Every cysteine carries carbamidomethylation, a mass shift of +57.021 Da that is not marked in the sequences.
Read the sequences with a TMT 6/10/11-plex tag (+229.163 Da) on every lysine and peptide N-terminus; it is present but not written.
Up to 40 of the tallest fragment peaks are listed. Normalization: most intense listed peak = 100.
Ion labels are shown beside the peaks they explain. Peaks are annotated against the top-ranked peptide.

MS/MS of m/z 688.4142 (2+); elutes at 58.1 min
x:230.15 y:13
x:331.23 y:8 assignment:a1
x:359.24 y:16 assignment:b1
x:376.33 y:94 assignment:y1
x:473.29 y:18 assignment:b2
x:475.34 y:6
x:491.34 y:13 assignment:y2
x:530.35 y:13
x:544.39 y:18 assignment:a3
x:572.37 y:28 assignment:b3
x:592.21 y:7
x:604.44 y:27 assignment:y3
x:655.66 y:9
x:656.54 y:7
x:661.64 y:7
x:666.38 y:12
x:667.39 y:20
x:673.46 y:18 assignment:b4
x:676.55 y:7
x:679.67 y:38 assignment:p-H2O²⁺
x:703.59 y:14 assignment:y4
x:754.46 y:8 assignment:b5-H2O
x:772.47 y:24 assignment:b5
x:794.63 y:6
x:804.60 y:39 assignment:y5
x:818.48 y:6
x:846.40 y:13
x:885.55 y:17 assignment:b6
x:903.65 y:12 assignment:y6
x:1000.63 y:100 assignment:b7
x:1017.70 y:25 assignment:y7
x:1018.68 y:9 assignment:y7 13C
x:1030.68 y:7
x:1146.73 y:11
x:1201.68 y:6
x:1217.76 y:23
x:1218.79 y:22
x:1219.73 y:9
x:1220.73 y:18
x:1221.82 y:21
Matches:
1. ENVTVLDK: high
Monoisotopic mass: 1374.8124 Da
Intensity explained: 68%
Bond coverage: 7 of 7
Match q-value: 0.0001

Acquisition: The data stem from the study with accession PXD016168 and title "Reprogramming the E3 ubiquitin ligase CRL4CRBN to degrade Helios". The sample was sourced from Homo sapiens. The peptides result from digestion with trypsin. Tandem mass spectra were obtained on Orbitrap Fusion Lumos by means of CID fragmentation. MS2 resolution: low (0.5 m/z tolerance).